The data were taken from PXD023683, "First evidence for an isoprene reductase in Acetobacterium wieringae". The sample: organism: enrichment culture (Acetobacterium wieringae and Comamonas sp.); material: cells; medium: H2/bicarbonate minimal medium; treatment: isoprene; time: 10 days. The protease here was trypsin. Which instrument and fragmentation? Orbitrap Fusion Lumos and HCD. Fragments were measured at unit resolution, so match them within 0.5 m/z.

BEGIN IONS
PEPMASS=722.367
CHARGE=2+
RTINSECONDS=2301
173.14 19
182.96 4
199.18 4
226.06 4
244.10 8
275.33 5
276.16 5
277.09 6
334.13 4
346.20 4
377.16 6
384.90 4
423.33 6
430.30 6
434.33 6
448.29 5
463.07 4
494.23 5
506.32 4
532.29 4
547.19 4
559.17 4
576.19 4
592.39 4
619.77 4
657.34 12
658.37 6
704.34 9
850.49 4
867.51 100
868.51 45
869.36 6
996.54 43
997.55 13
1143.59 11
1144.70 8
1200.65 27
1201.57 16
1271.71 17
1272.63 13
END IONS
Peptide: TAAGFEPIYAFTR (99%)
Mods: none; Elemental formula: C68H98N16O19; Matched intensity: 83%; Bonds covered: 9 of 12; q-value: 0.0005; Observed mass: 1442.719 Da; Residues whose order the peaks leave open: T1-A2, P7-I8, T12-R13
Ions assigned:
ion	m/z
b2	173.14
b3-18	226.06
b3	244.10
y2	276.16
y3	423.33
b5-18	430.30
y7^2	434.33
b5	448.29
y4	494.23
b6-18	559.17
y5	657.34
y5 13C	658.37
y7-17	850.49
y7	867.51
y7 13C	868.51
y8	996.54
y8 13C	997.55
y9	1143.59
y9 13C	1144.70
y10	1200.65
y10 13C	1201.57
y11	1271.71
y11 13C	1272.63